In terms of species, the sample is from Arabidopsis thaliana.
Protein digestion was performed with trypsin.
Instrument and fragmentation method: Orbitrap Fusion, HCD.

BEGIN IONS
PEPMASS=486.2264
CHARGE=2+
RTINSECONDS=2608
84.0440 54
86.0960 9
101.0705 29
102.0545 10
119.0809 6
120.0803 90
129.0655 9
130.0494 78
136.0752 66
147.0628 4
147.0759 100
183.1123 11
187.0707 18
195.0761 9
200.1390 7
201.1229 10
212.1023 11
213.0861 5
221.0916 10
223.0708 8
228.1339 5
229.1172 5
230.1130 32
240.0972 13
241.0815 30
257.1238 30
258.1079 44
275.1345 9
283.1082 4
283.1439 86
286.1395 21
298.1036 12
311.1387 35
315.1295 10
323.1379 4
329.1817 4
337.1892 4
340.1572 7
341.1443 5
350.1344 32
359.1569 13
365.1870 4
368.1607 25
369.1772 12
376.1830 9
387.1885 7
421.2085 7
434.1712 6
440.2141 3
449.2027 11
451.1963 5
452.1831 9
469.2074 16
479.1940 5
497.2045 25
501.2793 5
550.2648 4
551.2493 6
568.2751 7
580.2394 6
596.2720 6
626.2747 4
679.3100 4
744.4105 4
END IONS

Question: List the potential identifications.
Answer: FYGEVTQQ (99%)

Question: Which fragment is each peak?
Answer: y1 = 147.08; y2 = 275.13; y3 = 376.18; b2 = 311.14; b3 = 368.16; b4 = 497.20; b5 = 596.27; y1-H2O = 129.07; y1-NH3 = 130.05; y2-H2O = 257.12; y2-NH3 = 258.11; y3-NH3 = 359.16; b4-H2O = 479.19; b6-H2O = 679.31; a2 = 283.14; a4 = 469.21; a5 = 568.28; VT-H2O internal = 183.11; GE internal = 187.07; VT internal = 201.12; TQ-H2O internal = 212.10; YG internal = 221.09; EV internal = 229.12; TQ internal = 230.11; GEV internal = 286.14; VTQ internal = 329.18; YGE internal = 350.13; GEVT internal = 387.19; YGEV internal = 449.20; imm. E-H2O = 84.04; imm. Q = 101.07; imm. E = 102.05; imm. F = 120.08; imm. Y = 136.08